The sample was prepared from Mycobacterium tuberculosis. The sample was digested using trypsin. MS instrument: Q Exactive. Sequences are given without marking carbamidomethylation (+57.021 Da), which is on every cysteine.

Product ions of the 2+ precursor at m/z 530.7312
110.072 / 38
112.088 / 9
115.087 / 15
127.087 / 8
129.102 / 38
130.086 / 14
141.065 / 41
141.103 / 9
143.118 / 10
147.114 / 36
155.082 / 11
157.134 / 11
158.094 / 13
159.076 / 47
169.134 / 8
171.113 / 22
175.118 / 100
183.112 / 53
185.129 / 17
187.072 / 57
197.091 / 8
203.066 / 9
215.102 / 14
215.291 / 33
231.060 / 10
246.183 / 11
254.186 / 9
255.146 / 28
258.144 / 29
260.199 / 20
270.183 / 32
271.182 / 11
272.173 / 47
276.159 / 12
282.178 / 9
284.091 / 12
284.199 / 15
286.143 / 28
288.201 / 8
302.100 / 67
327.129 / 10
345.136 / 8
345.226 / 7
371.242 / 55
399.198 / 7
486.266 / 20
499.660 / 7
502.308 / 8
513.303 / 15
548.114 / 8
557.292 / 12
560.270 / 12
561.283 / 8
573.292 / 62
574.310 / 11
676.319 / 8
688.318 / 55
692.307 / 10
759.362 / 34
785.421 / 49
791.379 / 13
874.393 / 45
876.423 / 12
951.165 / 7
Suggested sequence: ADDADSDVPR, 0.99
Chemical formula: C41H65N13O20
Explained intensity: 47%
Source protein: Leucine--tRNA ligase (leuS, P9WFV1)
Species: Mycobacterium tuberculosis
Residues the ladder does not order: A1-D2
Ion assignments:
175.118  y1
302.100  b3
573.292  y5
187.072  b2
688.318  y6
371.242  y3
272.173  y2
159.076  a2
874.393  y8
759.362  y7
255.146  y2-17
486.266  y4
215.102  internal DV
158.094  y1-17
284.091  b3-18
231.060  internal DD
112.088  immonium R-17
203.066  internal DS